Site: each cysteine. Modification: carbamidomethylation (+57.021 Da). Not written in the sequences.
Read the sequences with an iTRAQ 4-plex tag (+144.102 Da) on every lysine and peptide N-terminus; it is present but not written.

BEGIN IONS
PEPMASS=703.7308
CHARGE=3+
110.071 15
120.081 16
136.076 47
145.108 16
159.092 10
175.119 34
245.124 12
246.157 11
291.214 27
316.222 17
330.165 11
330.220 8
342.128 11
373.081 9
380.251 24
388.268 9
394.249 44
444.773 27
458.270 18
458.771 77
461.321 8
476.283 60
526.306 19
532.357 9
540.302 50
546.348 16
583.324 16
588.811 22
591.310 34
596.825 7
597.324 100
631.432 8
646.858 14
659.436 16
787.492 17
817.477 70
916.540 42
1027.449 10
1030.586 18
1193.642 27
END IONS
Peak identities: 175.119 is y1 +R; 476.283 is y4 +TLS; 591.310 is y5 +D; 817.477 is y7 +LL; 1030.586 is y9 +NV; 546.348 is b2 +EK; 659.436 is b3 +I; 330.220 is b3++; 787.492 is b4 +Q; 394.249 is b4++; 916.540 is b5 +E; 458.771 is b5++; 540.302 is b6++ +Y; 1193.642 is b7 +N; 597.324 is b7++; 646.858 is b8++ +V; 245.124 is y2-NH3; 458.270 is y4-H2O; 588.811 is b7-NH3++; 246.157 is a1; 631.432 is a3; 330.165 is internal LDT; 136.076 is immonium Y; 145.108 is intact tag
Sequence: EKIQEYNVLLDTLSR [confident]
Theoretical neutral mass: 2108.1721 Da
Precursor error: -0.7 ppm
Explained intensity: 77%
Backbone bonds with an ion: 10 of 14
Protein match: Alpha-2-macroglobulin receptor-associated protein (Lrpap1, P55302)
Location: 184-198
Protein's organism: Mus musculus
Residues whose order the peaks leave open: E1-K2, T12-S14

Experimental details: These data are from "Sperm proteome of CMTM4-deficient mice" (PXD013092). The sample is from Mus musculus. Conditions of this sample: material: sperm; itraq mix: Cmtm4 knockout and wild type. Protease for the digest: trypsin. Mass spectrometer: Q Exactive.